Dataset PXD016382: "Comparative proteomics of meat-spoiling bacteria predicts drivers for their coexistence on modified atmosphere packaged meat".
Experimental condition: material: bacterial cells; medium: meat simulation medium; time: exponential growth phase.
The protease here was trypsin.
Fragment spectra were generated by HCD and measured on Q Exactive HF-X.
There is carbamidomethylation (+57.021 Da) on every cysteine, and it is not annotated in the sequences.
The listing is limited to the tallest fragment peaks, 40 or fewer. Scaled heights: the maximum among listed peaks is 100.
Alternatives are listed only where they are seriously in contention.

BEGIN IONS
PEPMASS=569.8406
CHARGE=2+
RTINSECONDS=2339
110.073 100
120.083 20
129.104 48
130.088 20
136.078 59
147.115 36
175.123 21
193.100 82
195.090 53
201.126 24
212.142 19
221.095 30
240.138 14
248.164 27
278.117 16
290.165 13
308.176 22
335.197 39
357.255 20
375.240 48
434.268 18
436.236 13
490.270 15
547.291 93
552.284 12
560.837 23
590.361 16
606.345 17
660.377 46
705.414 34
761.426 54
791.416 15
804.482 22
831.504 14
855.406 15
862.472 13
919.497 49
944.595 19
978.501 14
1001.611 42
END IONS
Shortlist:
1) HGIQLGVVSTK	99%
Calculated mass: 1137.6506 Da | Mass error: +14.1 ppm | Explained intensity: 46% | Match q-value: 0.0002 | Protein: Pyrophosphatase PpaX (ppaX, A0AAW9K5U3) | Location: 97-107 | Species: Carnobacterium maltaromaticum | Observed mass: 1137.667 Da | Order not shown by the fragments: none
Peak identities:
- 110.073: imm(H)
- 129.104: y1-18
- 130.088: y1-17
- 147.115: y1
- 195.090: b2
- 248.164: y2
- 290.165: b3-18
- 308.176: b3
- 335.197: y3
- 434.268: y4
- 436.236: b4
- 560.837: prec-18(2+)
- 590.361: y6
- 606.345: b6
- 705.414: b7
- 804.482: b8
- 831.504: y8
- 944.595: y9
- 1001.611: y10